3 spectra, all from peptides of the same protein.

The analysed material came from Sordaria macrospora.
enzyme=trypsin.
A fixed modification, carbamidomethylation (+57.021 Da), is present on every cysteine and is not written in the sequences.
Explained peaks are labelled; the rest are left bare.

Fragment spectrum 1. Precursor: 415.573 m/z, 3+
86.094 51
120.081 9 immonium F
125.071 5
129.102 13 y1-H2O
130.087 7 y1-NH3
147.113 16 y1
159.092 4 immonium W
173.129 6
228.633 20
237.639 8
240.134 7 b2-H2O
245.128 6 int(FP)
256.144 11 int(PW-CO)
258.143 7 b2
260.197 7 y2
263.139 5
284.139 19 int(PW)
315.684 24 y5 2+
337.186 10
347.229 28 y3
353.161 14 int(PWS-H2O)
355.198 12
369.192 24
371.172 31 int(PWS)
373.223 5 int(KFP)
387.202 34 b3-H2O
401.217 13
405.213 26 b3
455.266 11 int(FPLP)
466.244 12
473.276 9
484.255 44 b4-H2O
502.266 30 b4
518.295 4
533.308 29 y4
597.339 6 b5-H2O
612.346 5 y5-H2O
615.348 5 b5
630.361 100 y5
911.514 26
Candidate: EKFPLPWSIK - 99%

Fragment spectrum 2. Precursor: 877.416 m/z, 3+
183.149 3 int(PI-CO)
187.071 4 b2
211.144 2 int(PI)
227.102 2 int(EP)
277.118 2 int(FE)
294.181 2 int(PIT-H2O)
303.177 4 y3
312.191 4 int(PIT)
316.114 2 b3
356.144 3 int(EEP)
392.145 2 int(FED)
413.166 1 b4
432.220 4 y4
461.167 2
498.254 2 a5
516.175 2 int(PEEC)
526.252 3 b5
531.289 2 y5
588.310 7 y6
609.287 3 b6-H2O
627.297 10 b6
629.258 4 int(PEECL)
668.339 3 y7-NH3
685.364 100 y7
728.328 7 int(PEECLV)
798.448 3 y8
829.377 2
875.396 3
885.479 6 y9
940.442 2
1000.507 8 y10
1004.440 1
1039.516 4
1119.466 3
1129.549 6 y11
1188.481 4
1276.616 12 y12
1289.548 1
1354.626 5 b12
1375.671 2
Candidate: GEEPITPEECLVFEDSIPGVEAGR - 99%

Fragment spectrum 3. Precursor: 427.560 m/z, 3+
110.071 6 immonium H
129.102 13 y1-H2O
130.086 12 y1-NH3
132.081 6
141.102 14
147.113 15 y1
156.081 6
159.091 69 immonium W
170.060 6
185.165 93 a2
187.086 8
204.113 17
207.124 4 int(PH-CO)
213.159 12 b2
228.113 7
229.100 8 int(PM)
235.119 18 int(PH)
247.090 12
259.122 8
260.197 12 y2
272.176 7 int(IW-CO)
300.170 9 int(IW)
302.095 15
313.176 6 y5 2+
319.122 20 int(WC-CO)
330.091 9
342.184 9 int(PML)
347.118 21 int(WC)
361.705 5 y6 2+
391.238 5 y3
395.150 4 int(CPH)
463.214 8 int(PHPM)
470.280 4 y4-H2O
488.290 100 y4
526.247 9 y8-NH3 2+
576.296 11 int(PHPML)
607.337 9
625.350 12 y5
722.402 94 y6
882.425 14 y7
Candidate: VIWCPHPMLK - 99%

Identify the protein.
GS1 protein (SMACR_03751, A0A8S8ZME0).

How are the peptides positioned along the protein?
EKFPLPWSIK (42-51), GEEPITPEECLVFEDSIPGVEAGR (201-224), VIWCPHPMLK (230-239).

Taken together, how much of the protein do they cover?
Residue count: 44 covered of 375 total (12%).